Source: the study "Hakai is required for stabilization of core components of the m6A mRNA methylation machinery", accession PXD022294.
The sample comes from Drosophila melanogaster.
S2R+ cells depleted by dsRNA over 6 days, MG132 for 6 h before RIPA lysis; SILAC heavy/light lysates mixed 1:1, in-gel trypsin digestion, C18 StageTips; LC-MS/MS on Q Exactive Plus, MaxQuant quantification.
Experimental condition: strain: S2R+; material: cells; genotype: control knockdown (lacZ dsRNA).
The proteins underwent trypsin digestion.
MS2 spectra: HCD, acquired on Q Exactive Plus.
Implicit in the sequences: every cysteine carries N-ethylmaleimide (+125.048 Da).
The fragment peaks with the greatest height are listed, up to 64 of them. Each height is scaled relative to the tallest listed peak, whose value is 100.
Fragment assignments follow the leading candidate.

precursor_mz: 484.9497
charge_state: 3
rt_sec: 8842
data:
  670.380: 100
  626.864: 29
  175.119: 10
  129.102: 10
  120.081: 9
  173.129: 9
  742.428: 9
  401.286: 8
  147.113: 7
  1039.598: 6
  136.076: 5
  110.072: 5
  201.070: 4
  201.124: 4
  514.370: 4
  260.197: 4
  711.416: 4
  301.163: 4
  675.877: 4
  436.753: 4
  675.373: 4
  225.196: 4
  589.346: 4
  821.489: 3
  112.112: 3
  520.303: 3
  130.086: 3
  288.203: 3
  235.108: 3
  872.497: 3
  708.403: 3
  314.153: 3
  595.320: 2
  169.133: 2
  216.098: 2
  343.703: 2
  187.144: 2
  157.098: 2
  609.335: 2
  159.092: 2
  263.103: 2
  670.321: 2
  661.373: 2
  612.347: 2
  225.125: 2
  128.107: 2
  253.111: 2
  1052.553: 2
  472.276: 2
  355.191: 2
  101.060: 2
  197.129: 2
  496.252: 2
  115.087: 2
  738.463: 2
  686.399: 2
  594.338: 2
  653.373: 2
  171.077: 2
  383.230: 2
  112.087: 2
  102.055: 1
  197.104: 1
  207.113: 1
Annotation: y1 +R at 175.12, y2 +I at 288.20, y3 +L at 401.29, y4 +L at 514.37, y5 +C at 742.43, y8 +PTV at 1039.60, y8++ at 520.30, y10++ +GR at 626.86, y11++ +S at 670.38, b2 +LS at 201.12, b6 at 612.35, b7 +V at 711.42, b9 +CL at 1052.55, y9-H2O++ at 589.35, y11-H2O++ at 661.37, b6-H2O at 594.34, b6-NH3 at 595.32, a2 at 173.13, int SGR at 301.16, R-NH3 immonium at 112.09
Match: LSGRPTVCLLIR (firm)
Mods: only the fixed ones; Theoretical neutral mass: 1451.8283 Da; Intensity explained: 62%; Cleavages seen: 9 of 11; Neutral mass: 1451.827 Da; Order taken from the database: G3-R4, P5-T6